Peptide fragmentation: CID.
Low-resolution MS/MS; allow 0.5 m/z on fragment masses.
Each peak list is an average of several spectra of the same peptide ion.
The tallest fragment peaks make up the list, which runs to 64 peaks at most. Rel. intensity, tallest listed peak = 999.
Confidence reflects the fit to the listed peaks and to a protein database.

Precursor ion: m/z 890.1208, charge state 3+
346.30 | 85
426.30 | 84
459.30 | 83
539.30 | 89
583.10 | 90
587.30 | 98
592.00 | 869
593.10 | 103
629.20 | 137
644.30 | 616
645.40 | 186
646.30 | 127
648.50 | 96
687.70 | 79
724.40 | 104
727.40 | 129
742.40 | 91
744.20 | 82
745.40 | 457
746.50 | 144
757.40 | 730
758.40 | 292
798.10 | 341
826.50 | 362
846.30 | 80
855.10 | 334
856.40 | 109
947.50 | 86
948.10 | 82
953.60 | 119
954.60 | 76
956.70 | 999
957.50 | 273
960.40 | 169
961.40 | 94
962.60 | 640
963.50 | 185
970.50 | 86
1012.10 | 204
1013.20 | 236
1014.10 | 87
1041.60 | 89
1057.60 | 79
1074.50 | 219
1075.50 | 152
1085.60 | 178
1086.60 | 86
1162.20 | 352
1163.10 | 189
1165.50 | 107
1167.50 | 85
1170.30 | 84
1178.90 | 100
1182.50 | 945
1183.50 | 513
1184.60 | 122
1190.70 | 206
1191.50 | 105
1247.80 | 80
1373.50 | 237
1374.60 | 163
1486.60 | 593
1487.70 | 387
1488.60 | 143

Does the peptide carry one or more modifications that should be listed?
No, there is none to report.

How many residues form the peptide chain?
25 residues.

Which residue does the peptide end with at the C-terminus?
R = arginine.

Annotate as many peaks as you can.
346.30 is y(3) +GNR; 459.30 is y(4) +L; 587.30 is y(5) +Q; 644.30 is y(6) +G; 757.40 is y(7) +L; 856.40 is y(8) +V; 970.50 is y(9) +N; 1182.50 is y(11) +PD; 592.00 is y(11)++; 648.50 is y(12)++ +I; 798.10 is y(15)++ +PSD; 855.10 is y(16)++ +N; 962.60 is y(18)++ +SQ; 1012.10 is y(19)++ +V; 1178.90 is y(21)++ +WF; 745.40 is b(7); 960.40 is b(9) +SQ; 1074.50 is b(10) +N; 1373.50 is b(13) +PSD; 687.70 is b(13)++; 1486.60 is b(14) +I; 744.20 is b(14)++; 956.70 is b(18)++; 1013.20 is b(19)++ +L; 1041.60 is b(20)++ +G; 1162.20 is b(22)++ +QL; 1190.70 is b(23)++ +G; 1165.50 is y(11)-NH3; 727.40 is b(7)-H2O; 1057.60 is b(10)-NH3; 947.50 is b(18)-H2O++; 953.60 is y(18)-H2O++ or y(9)-NH3; 1085.60 is y(10) or y(20)++; 1247.80 is b(24)++ or y(23)-H2O++; 645.40 is y(6) 13C; 746.50 is b(7) 13C; 758.40 is y(7) 13C; 961.40 is b(9) 13C; 1075.50 is b(10) 13C; 1183.50 is y(11) 13C; 1374.60 is b(13) 13C; 1487.70 is b(14) 13C

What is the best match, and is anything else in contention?
GVGVWFVSQNPSDIPDNVLGQLGNR, 99%